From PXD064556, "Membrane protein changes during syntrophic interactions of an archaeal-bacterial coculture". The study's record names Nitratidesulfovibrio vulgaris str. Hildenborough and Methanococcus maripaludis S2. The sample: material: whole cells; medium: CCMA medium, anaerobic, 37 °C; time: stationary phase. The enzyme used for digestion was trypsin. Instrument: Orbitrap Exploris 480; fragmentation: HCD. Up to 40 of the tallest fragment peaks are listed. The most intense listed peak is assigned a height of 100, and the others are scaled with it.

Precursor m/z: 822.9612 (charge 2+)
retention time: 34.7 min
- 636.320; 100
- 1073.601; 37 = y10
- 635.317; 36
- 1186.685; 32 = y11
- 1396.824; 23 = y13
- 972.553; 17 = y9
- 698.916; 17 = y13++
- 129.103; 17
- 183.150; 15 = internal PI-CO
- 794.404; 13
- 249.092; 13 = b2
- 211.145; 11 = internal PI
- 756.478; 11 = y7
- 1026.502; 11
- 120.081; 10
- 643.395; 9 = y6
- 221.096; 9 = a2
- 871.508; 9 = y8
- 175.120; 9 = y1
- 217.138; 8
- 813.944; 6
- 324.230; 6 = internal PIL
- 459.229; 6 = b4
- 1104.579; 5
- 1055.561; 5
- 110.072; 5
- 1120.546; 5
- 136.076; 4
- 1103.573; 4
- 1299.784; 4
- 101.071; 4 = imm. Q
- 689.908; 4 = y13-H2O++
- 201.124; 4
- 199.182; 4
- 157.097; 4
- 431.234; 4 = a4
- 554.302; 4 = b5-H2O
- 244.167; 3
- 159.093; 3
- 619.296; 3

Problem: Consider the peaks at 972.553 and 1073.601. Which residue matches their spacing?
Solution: Difference 101.048, in line with threonine (T) (residue mass 101.048).

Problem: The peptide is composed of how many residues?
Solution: Its length is 15 residues.

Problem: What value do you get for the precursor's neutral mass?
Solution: Result 1643.908 Da; calc: (m/z − 1.00728) × 2.

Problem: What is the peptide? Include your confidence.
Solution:
* M[Oxidation]TPILTTDLGQGILR | 0.99

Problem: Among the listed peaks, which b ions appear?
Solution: b2 and b4.

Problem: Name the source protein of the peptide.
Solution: NAD-dependent epimerase/dehydratase family protein (DVU_0342, Q72F72, Nitratidesulfovibrio vulgaris), residues 265 to 279.

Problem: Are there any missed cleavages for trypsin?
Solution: Zero.

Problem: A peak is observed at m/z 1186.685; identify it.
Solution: The peak at m/z 1186.685 is y11: the last 11 residues (LTTDLGQGILR), charge 1+.